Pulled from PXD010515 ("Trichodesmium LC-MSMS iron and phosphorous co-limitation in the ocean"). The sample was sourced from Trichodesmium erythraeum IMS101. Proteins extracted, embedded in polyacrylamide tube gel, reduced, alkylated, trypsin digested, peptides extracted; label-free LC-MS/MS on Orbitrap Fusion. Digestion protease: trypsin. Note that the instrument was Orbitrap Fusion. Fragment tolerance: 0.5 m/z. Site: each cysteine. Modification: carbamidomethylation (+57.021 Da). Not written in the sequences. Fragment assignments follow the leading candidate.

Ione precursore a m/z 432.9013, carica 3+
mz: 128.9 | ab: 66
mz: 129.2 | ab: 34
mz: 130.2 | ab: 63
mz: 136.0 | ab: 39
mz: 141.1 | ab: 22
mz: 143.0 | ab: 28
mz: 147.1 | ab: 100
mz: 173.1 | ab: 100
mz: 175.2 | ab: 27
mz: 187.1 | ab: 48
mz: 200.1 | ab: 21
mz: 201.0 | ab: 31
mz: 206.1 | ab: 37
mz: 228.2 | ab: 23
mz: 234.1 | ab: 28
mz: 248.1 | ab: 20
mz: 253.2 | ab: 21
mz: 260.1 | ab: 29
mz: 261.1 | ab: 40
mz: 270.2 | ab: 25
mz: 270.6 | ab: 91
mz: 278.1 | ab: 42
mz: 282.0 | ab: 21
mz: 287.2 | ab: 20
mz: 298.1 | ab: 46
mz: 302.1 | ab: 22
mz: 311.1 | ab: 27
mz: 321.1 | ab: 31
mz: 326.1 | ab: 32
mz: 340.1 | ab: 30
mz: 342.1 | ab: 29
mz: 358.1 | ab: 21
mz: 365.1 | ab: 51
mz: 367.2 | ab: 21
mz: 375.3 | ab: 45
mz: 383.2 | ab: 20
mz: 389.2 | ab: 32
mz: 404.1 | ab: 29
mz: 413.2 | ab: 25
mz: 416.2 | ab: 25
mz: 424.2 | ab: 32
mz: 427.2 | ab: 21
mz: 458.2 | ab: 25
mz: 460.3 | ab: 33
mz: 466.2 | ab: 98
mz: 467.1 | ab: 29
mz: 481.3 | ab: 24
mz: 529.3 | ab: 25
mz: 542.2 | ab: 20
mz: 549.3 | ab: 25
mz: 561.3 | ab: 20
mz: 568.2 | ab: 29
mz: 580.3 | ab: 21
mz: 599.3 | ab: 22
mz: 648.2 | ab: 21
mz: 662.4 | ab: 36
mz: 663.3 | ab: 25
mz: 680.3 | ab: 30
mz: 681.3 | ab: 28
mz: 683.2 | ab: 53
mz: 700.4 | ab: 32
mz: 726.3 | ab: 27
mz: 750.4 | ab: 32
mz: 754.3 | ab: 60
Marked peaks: 147.1 -> y(1); 200.1 -> a(2); 228.2 -> b(2); 260.1 -> y(2)-H2O; 278.1 -> y(2); 365.1 -> y(3); 375.3 -> b(3); 416.2 -> b(7)++; 427.2 -> p-H2O+++; 466.2 -> y(4); 467.1 -> y(4) M+1; 599.3 -> b(5)-H2O; 680.3 -> y(6)
Proposed peptides:
1. KVM[+15.9949]LETLTSMK: 0.99
Molecular formula: C55H101N13O18S2
Theoretical neutral mass: 1295.6829 Da
Precursor error: -0.6 ppm
Bond coverage: 7 of 10
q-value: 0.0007
Protein: Delta-aminolevulinic acid dehydratase (Tery_4608, Q10VZ2)
Protein positions: 303-313
Organism: Trichodesmium erythraeum
Stretches of unproven order: K1-V2, L4-E5, T6-L7